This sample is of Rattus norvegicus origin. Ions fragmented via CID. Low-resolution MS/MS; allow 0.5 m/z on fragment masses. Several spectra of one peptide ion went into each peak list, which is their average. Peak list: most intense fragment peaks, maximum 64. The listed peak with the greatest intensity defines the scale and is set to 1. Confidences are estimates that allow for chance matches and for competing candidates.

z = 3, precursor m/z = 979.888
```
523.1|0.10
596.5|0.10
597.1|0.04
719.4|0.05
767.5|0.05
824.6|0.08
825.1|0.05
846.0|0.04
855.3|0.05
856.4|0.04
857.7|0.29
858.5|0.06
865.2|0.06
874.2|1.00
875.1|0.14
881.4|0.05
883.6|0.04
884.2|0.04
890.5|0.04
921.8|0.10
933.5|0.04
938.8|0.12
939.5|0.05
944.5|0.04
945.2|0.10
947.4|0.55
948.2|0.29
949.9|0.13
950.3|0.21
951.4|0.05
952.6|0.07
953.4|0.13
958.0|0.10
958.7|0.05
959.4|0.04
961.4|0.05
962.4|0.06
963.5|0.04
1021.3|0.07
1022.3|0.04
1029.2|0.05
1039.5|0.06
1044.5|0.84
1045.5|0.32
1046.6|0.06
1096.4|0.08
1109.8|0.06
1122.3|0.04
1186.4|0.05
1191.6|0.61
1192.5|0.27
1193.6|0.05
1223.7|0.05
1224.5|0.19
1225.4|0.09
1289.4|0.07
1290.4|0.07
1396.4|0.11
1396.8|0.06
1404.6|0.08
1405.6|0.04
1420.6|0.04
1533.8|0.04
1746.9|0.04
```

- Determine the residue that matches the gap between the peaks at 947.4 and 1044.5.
  The gap comes to 97.1. The residue that fits is proline (P), residue mass 97.1.

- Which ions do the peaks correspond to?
  y8 890.5
y9 947.4
y10 1044.5
y10²⁺ 523.1
y11 1191.6
y11²⁺ 596.5
y13 1404.6
y16²⁺ 857.7
y17²⁺ 921.8
y18²⁺ 949.9
y20²⁺ 1029.2
y22²⁺ 1122.3
b8 881.4
b10 1039.5
b11 1096.4
b12 1224.5
b14 1420.6
b15 1533.8
b15²⁺ 767.5
b16²⁺ 824.6
b17 1746.9
b17²⁺ 874.2
b22²⁺ 1109.8
b24²⁺ 1223.7
b27²⁺ 1396.4
b18-H2O²⁺ or b18-NH3²⁺ 938.8
y10 iso1 1045.5
y11 iso1 1192.5
b12 iso1 1225.4
y13 iso1 1405.6

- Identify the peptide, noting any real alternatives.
  VLQILQDASAGKPVINVFPGGLDLMTLK (0.99)

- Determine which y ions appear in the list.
  y8, y9, y10, y11, y13, y16, y17, y18, y20 and y22.

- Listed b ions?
  b8, b10, b11, b12, b14, b15, b16, b17, b22, b24 and b27.

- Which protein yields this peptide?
  Platelet-activating factor acetylhydrolase 2, cytoplasmic (Pafah2, P83006), residues 193 to 220.